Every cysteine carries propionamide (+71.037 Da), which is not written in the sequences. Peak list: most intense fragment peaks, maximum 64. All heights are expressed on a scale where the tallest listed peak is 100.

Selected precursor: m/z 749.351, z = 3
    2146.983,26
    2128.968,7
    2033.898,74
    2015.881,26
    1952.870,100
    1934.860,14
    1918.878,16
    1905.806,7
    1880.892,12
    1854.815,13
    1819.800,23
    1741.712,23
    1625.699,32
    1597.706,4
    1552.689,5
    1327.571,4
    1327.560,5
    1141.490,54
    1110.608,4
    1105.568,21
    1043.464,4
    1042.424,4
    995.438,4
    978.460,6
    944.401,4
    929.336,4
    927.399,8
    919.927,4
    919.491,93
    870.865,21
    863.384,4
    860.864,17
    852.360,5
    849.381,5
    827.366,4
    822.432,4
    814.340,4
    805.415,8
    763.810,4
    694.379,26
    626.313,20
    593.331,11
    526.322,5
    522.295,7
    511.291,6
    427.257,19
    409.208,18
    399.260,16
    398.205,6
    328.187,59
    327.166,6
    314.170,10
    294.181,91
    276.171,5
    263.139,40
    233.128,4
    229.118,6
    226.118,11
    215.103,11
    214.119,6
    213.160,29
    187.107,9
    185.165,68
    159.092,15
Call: VLDVVNYQGDWPQTAIDFK + a calcium ion in place of two protons (+37.947 Da) (site open), 90%
Identified fragments: [(159.092, "immonium W"), (185.165, "a2"), (187.107, "int DV-CO"), (213.160, "b2"), (214.119, "int VN"), (215.103, "int DV"), (226.118, "int PQ"), (229.118, "int LD"), (276.171, "y2-H2O"), (294.181, "y2"), (314.170, "int DVV"), (327.166, "int PQT"), (328.187, "b3"), (398.205, "int PQTA"), (399.260, "a4"), (409.208, "y3"), (427.257, "b4"), (511.291, "int PQTAI"), (522.295, "y4"), (526.322, "b5"), (593.331, "y5"), (626.313, "int PQTAID"), (694.379, "y6"), (805.415, "y7-NH3"), (822.432, "y7"), (852.360, "y14-NH3++"), (860.864, "y14++"), (919.491, "y8"), (1105.568, "y9"), (1141.490, "b10"), (1327.560, "b11"), (1552.689, "b13"), (1819.800, "y15"), (1918.878, "y16"), (1934.860, "b17-H2O"), (1952.870, "b17"), (2015.881, "y17-H2O"), (2033.898, "y17"), (2128.968, "y18-H2O"), (2146.983, "y18")]

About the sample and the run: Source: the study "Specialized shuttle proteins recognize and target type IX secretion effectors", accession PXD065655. Source organism: Flavobacterium johnsoniae. Recorded for this sample: strain: CJ1827 (streptomycin-resistant derivative of ATCC 17061); material: cell lysate; medium: Casitone Yeast Extract (CYE); extract: anti-GFP co-immunoprecipitation after DSSO cross-linking. Proteins were cut into peptides with trypsin. The instrument used was Q Exactive Plus. Charge deconvolution was applied to those fragments whose charge was readable.